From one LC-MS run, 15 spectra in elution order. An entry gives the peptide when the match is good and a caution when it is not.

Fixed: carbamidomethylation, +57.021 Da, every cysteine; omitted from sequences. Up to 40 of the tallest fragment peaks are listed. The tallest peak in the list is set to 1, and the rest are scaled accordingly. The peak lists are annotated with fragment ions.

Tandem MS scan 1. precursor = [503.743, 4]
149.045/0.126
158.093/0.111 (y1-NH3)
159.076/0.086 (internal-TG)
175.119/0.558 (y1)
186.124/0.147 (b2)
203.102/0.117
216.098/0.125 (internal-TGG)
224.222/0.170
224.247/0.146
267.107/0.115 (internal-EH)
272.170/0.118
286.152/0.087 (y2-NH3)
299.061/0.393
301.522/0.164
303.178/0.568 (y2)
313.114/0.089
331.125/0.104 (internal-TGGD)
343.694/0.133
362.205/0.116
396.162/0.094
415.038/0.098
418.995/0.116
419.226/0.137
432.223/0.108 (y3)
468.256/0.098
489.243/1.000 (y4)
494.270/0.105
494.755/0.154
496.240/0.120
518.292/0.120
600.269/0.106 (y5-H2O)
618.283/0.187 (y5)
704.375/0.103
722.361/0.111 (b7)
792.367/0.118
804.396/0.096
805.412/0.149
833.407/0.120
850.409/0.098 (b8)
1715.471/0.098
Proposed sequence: GKAQEHAQLTGGDTEGEQR
Confidence in the match: 90%
Calculated monoisotopic mass: 2010.9355 Da

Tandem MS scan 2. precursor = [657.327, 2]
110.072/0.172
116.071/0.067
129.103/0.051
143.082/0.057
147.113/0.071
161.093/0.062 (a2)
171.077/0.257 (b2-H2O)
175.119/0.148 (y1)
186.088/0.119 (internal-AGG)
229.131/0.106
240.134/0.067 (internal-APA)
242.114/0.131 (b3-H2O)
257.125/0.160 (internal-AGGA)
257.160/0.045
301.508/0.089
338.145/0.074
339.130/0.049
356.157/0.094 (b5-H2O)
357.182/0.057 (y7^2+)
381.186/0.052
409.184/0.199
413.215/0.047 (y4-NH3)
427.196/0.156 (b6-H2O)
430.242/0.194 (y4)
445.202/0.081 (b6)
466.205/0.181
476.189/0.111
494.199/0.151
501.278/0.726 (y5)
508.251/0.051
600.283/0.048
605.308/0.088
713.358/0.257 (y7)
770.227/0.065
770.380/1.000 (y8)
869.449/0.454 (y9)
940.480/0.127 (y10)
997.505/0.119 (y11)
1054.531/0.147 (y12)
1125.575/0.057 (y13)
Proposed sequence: STAGGAVGPDAPASR
Confidence in the match: 99%
Calculated monoisotopic mass: 1312.6371 Da

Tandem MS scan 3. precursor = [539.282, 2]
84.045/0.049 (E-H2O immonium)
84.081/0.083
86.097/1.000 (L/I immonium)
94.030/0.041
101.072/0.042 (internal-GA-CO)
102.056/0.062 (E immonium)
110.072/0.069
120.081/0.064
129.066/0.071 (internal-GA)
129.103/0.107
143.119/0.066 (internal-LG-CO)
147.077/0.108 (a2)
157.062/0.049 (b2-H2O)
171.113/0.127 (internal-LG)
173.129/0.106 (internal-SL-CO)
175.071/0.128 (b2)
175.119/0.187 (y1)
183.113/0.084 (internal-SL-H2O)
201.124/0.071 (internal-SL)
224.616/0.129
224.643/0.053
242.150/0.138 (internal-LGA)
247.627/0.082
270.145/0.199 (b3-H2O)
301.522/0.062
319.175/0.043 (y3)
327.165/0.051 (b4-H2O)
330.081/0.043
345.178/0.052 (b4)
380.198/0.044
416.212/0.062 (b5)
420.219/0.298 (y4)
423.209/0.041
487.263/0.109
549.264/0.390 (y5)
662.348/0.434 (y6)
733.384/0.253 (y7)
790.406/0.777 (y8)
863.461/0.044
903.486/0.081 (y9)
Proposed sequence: SSLGALETGSR
Confidence in the match: 99%
Calculated monoisotopic mass: 1076.5462 Da

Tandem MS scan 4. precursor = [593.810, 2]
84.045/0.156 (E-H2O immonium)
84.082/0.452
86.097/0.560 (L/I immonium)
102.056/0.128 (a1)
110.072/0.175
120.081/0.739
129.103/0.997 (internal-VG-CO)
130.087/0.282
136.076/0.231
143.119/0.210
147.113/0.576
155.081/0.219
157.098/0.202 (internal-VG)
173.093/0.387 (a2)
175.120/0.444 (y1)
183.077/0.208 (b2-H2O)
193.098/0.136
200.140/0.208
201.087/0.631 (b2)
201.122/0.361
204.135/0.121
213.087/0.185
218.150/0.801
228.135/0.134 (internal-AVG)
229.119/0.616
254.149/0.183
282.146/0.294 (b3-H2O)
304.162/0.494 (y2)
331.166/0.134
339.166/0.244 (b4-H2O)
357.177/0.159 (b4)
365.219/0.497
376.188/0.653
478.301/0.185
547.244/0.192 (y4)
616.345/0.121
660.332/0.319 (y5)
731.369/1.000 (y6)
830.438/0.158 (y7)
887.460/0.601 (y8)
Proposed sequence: EAVGVALQDER
Confidence in the match: 99%
Calculated monoisotopic mass: 1185.5990 Da

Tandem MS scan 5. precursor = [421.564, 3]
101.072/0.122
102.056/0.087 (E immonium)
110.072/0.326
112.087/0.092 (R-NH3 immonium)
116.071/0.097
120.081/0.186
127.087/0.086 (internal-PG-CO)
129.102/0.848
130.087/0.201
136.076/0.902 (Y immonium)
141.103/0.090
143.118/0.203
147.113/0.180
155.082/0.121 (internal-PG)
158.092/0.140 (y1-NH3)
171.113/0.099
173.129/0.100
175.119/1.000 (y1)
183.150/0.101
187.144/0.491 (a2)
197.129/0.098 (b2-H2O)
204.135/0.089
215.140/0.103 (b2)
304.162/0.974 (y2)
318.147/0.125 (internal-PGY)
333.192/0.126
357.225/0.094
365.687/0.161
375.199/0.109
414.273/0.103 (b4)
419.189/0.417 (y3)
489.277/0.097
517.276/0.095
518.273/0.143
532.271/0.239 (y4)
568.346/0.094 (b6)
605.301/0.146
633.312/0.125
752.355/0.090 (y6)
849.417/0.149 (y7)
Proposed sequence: TLKAPGYLDER
Confidence in the match: 99%
Calculated monoisotopic mass: 1261.6667 Da

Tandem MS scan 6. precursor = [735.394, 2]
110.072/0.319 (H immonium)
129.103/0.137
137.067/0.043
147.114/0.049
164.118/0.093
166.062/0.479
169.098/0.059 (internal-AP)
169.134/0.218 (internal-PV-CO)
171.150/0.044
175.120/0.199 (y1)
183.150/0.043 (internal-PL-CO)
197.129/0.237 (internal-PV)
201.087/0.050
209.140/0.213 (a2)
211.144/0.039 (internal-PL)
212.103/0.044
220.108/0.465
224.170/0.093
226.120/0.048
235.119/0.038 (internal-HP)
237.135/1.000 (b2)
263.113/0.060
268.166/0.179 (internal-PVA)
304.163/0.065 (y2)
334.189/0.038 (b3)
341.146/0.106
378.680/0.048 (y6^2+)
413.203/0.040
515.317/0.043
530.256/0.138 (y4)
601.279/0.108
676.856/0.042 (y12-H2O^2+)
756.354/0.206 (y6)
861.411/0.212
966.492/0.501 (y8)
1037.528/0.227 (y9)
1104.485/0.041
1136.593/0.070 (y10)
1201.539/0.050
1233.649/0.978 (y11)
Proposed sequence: VHPVAPLPEPEER
Confidence in the match: 99%
Calculated monoisotopic mass: 1468.7674 Da

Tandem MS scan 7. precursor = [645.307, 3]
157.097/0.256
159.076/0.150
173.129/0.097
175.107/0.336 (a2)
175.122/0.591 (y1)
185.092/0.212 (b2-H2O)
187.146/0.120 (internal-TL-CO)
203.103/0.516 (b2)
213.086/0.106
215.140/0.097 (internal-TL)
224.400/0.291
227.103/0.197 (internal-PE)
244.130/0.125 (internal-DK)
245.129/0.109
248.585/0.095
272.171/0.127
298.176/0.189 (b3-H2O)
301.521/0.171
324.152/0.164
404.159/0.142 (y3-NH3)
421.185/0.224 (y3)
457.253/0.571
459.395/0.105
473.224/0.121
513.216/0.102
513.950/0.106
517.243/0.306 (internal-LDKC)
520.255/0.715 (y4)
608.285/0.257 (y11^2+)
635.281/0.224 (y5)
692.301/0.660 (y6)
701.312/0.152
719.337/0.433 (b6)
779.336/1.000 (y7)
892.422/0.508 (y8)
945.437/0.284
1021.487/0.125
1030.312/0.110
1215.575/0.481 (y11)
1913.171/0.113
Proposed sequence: TTLDKCPPELSGDVMDR
Confidence in the match: 98%
Calculated monoisotopic mass: 1932.8921 Da
Protein's organism: Streptomyces peucetius

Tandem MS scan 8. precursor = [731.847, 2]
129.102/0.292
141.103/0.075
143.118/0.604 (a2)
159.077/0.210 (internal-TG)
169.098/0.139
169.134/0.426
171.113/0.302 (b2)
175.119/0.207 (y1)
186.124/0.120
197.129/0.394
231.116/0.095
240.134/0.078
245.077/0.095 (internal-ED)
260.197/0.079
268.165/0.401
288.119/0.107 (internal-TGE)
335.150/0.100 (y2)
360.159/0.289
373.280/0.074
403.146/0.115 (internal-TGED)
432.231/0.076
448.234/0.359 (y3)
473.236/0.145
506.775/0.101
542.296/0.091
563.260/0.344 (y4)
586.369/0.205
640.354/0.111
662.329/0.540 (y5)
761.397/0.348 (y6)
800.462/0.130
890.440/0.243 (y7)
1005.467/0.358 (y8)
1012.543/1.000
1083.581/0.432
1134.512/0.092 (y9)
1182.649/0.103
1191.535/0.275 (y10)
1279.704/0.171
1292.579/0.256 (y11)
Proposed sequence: AVTGEDEVVDLCR
Confidence in the match: 99%
Calculated monoisotopic mass: 1461.6770 Da
Protein's organism: Streptomyces peucetius

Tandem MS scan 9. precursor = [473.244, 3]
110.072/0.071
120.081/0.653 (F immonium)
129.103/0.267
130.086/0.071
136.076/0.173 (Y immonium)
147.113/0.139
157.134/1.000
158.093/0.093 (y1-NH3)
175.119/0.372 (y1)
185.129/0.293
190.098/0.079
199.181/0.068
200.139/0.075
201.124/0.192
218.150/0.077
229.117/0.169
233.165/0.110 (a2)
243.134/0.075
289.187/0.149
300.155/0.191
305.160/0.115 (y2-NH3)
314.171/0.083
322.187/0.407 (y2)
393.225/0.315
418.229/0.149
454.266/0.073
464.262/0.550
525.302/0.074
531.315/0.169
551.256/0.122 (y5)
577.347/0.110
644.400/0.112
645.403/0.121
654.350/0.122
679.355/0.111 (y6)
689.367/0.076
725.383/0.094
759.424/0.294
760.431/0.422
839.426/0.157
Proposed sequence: LFYDTVKGGDFR
Confidence in the match: 90%
Calculated monoisotopic mass: 1416.7038 Da
Protein's organism: Streptomyces peucetius
Another precursor seems to contribute: KPDIAEANIAAFR, charge 3, m/z 472.60; its peaks: 393.23: y3, 454.27: b4, 464.26: y4, 525.30: b5, 577.35: y5, 654.35: b6, 725.38: b7, 839.43: b8

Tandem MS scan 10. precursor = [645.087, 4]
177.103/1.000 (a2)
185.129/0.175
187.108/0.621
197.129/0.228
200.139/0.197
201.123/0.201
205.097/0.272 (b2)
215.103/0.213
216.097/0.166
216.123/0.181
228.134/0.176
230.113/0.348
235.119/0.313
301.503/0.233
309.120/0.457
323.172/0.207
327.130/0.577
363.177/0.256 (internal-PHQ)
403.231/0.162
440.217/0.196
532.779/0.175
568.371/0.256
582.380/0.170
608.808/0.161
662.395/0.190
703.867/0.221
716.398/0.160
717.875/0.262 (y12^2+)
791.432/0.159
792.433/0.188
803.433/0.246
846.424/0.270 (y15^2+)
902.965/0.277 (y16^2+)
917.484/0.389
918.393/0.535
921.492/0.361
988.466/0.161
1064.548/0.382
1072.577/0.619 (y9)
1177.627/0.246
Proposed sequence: GFDGPVTVIGAEPHQPYDRPPLSK
Confidence in the match: 60%
Alternatives: something else, 40%

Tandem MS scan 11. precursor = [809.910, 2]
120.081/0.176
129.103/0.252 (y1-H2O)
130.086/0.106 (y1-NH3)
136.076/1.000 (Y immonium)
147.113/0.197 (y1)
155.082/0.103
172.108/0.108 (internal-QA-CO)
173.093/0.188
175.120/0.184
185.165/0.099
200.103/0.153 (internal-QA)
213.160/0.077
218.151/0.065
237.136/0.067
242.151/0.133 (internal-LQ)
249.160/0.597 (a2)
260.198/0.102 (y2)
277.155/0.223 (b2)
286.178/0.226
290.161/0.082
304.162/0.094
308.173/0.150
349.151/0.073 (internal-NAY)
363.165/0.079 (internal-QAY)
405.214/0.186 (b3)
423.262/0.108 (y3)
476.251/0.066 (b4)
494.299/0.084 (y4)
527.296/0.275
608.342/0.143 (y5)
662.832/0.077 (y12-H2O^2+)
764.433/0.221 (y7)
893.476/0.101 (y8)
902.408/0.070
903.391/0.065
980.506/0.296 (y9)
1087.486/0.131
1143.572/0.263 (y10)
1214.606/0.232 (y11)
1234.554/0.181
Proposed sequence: YLQAYSEGVNAYLK
Confidence in the match: 99%
Calculated monoisotopic mass: 1617.8039 Da

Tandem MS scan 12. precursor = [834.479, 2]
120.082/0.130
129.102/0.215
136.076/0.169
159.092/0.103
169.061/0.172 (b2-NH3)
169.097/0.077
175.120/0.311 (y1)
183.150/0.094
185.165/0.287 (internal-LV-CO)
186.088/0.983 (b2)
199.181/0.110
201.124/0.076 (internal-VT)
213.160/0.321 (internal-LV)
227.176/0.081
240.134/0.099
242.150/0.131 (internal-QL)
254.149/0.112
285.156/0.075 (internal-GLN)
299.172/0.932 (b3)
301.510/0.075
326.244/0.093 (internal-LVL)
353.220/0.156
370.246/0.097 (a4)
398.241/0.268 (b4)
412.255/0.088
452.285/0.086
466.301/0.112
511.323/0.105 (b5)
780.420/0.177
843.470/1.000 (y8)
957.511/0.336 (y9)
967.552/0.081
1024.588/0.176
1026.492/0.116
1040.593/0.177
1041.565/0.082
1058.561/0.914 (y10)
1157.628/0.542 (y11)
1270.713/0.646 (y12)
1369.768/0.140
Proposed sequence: GQLVLVTNPGLNTSVR
Confidence in the match: 99%
Calculated monoisotopic mass: 1666.9366 Da

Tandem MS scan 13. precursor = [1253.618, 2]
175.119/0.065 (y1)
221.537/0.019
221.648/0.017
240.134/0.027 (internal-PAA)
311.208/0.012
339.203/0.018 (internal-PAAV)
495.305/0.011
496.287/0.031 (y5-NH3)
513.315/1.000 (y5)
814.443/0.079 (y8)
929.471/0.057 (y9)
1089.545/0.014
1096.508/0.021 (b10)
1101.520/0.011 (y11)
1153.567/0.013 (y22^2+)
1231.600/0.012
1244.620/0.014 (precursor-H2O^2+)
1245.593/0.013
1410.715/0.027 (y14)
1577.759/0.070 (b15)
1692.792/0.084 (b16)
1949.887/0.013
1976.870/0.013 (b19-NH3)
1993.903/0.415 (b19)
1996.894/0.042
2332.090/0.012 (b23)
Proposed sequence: AEEFTTGGFRPVIGDDSVDPAAVR
Confidence in the match: 90%
Calculated monoisotopic mass: 2505.2136 Da

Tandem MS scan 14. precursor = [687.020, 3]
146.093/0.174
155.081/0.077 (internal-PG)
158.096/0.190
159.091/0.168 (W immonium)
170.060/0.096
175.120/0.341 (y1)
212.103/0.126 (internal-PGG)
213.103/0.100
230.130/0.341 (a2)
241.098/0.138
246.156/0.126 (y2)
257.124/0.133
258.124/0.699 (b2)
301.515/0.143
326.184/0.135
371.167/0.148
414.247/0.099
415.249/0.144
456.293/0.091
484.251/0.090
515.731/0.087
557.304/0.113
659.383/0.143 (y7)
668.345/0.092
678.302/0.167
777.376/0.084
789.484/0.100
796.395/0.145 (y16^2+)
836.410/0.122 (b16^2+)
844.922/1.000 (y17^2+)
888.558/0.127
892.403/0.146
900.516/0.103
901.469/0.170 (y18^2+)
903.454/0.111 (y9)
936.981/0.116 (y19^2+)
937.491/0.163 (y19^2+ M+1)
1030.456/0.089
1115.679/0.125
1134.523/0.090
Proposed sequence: WALPGGFVRGDEDLASAAAR
Confidence in the match: 90%
Calculated monoisotopic mass: 2058.0283 Da

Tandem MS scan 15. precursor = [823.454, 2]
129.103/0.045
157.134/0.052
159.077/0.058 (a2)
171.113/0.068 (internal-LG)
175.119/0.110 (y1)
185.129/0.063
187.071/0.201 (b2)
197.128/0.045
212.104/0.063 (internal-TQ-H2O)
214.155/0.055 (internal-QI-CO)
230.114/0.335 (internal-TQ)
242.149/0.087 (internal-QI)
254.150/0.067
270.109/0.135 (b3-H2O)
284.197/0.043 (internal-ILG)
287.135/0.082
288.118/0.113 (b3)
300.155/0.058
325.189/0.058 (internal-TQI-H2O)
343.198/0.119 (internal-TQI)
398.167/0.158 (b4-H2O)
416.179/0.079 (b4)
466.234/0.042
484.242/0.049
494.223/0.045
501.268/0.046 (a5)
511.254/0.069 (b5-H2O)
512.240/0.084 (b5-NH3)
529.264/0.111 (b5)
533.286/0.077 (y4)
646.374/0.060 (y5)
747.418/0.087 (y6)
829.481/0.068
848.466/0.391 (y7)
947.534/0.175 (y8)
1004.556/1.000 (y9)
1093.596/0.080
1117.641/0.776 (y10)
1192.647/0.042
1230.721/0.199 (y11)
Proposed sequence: GETQILGVTTLNMLR
Confidence in the match: 99%
Calculated monoisotopic mass: 1644.8869 Da
Protein's organism: Streptomyces peucetius

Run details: Species: Streptomyces peucetius subsp. caesius. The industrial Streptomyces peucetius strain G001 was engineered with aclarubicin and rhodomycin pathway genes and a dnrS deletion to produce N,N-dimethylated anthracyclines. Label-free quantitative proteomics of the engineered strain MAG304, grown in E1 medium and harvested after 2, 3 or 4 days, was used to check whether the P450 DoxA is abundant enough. Protease for the digest: trypsin. The peptide ions were fragmented by HCD; the mass spectrometer was Q Exactive HF.